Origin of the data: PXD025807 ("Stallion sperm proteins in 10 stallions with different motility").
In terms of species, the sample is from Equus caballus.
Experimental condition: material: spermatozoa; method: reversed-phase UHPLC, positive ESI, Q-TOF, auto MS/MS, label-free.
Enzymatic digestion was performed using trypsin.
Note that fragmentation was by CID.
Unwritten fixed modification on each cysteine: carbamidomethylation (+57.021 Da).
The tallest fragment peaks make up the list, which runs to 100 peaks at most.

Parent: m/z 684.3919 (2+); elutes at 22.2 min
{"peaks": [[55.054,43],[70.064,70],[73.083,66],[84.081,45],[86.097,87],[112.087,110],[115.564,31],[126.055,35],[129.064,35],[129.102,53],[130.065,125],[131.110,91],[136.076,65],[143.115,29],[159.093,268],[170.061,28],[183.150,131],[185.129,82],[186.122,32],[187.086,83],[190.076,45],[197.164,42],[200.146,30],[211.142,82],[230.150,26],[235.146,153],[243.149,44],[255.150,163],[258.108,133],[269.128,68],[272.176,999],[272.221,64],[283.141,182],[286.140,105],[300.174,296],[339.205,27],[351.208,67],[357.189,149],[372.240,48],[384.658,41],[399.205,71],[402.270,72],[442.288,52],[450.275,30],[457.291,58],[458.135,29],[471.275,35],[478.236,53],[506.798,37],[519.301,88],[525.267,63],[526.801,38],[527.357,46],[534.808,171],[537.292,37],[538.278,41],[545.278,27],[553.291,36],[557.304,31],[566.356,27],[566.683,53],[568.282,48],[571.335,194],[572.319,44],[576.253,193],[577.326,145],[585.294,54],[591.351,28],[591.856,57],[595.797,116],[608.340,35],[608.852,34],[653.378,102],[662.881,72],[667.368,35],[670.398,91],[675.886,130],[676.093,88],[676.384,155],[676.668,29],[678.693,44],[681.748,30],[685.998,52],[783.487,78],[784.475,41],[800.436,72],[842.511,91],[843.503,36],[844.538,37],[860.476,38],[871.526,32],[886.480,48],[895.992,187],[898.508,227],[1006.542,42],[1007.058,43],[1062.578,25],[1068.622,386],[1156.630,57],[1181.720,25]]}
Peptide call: WIGLDLVNGKPR, 0.99
Formula: C63H102N18O16 | Calculated mass: 1366.7721 Da | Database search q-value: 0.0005 | Protein match: T-complex protein 1 subunit alpha (TCP1, A0A3Q2HLJ5) | Protein positions: 492-503 | Taxon: Equus caballus | Observed mass: 1366.769 Da | Order not fixed by the main ion series: G9-K10, P11-R12
Matched peaks: 272.176 (y2); 1068.622 (y10); 300.174 (b2); 159.093 (imm W); 898.508 (y8); 571.335 (y5); 534.808 (y10^2); 255.150 (y2-NH3); 676.384 (precursor-NH3^2 13C); 357.189 (b3); 675.886 (precursor-NH3^2); 112.087 (imm R-NH3); 286.140 (int(GLD)); 653.378 (y6-NH3); 670.398 (y6); 86.097 (imm L/I); 783.487 (y7); 70.064 (imm P); 457.291 (y4); 585.294 (b5); 84.081 (imm K-NH3); 186.122 (int(GK)); 591.351 (y11^2); 1181.720 (y11)